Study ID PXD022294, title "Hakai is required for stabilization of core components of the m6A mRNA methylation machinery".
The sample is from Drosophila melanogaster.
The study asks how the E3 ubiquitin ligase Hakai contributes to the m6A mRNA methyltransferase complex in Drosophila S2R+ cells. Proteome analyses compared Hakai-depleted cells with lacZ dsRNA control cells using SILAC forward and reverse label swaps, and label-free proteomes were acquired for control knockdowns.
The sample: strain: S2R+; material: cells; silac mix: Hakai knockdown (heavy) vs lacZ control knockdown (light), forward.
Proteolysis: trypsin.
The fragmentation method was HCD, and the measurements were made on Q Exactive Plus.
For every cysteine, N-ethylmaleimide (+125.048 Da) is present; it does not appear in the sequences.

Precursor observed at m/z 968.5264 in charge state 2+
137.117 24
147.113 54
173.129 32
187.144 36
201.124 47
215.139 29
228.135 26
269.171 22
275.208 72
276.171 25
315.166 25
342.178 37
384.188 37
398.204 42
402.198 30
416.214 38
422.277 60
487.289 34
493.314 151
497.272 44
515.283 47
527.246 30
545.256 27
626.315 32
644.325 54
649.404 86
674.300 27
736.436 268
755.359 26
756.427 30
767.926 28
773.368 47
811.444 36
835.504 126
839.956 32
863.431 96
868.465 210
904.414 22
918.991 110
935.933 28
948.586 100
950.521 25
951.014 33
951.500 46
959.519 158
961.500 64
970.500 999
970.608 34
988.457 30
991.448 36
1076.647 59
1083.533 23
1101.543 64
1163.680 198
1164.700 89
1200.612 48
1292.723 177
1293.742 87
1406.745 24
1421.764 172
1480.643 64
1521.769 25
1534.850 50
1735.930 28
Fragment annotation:
| m/z | ion |
|---|---|
| 147.113 | y1 |
| 173.129 | a2 |
| 201.124 | b2 |
| 228.135 | int GVA |
| 275.208 | y2 |
| 276.171 | int FK |
| 315.166 | b4 |
| 384.188 | b5-18 |
| 402.198 | b5 |
| 422.277 | y3 |
| 487.289 | a6 |
| 493.314 | y4 |
| 497.272 | b6-18 |
| 515.283 | b6 |
| 626.315 | b7-18 |
| 644.325 | b7 |
| 649.404 | y6 |
| 736.436 | y7 |
| 755.359 | b8-18 |
| 767.926 | y14^2 |
| 773.368 | b8 |
| 811.444 | y15^2 |
| 835.504 | y8 |
| 839.956 | y16^2 |
| 868.465 | y17^2 |
| 918.991 | y18^2 |
| 948.586 | y9 |
| 959.519 | parent-18^2 |
| 988.457 | b10 |
| 1076.647 | y10 |
| 1083.533 | b11-18 |
| 1101.543 | b11 |
| 1163.680 | y11 |
| 1200.612 | b12 |
| 1292.723 | y12 |
| 1421.764 | y13 |
| 1534.850 | y14 |
| 1735.930 | y17 |
Best hit: VTGGSLEESQLVSGVAFKK
P(correct): 0.99
Not ruled out: none close
Elemental formula: C85H142N22O29
Precursor error: +3.6 ppm
Intensity explained: 59%
Protein match: T-complex protein 1 subunit eta (CCT7, Q9VHL2)
Location: 199-217
Observed mass: 1935.038 Da
Residues the ladder does not order: G14-V15